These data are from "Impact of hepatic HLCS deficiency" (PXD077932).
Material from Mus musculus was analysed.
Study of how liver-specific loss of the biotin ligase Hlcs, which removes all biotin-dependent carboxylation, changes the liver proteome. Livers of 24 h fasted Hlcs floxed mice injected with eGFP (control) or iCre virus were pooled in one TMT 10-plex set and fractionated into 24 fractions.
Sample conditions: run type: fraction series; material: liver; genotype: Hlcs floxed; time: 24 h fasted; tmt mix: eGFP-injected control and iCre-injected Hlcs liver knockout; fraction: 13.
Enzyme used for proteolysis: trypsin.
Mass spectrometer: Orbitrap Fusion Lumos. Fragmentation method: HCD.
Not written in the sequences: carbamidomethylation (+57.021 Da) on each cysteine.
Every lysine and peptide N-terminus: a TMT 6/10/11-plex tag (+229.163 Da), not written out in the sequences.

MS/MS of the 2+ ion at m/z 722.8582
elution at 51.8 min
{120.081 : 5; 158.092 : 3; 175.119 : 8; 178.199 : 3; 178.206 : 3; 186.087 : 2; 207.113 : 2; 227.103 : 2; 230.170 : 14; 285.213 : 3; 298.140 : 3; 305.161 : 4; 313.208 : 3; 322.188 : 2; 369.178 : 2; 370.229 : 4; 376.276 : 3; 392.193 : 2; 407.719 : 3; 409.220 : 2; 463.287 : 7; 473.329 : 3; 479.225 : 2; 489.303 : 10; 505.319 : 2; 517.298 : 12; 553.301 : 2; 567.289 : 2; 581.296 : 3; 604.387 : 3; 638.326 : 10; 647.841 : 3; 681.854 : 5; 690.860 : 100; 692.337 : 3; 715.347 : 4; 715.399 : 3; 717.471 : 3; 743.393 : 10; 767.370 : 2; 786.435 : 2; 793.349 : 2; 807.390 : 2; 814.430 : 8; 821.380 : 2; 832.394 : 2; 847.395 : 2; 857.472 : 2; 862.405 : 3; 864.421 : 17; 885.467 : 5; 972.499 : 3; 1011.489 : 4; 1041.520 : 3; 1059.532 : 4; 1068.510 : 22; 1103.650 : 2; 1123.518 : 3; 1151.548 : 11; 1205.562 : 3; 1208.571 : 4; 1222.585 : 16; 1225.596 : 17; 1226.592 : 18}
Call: M[Oxidation]GFPEAASSFR
Confidence in the match: almost certain
Modified residues: oxidation on M1 | Theoretical neutral mass: 1443.7019 Da | Share of listed intensity explained: 62% | Protein's organism: Mus musculus | Measured neutral mass: 1443.702 Da
Interpreted peaks: prec-CH4SO++ at 690.860 | y10 at 1068.510 | y8 at 864.421 | cleaved tag at 230.170 | b3-CH4SO at 517.298 | y6 at 638.326 | b5-CH4SO at 743.393 | y1 at 175.119 | b6-CH4SO at 814.430 | b7-CH4SO at 885.467 | imm(F) at 120.081 | b2-CH4SO at 370.229 | b9-CH4SO at 1059.532 | y9 at 1011.489 | y2-NH3 at 305.161 | b8-CH4SO at 972.499 | b3 at 581.296 | int. PEA at 298.140 | y1-NH3 at 158.092 | b5 at 807.390 | y5 at 567.289 | y8-NH3 at 847.395 | y3-NH3 at 392.193 | y3 at 409.220 | y7 at 767.370 | y2 at 322.188 | y4-NH3 at 479.225 | int. PEAA at 369.178 | a3 at 553.301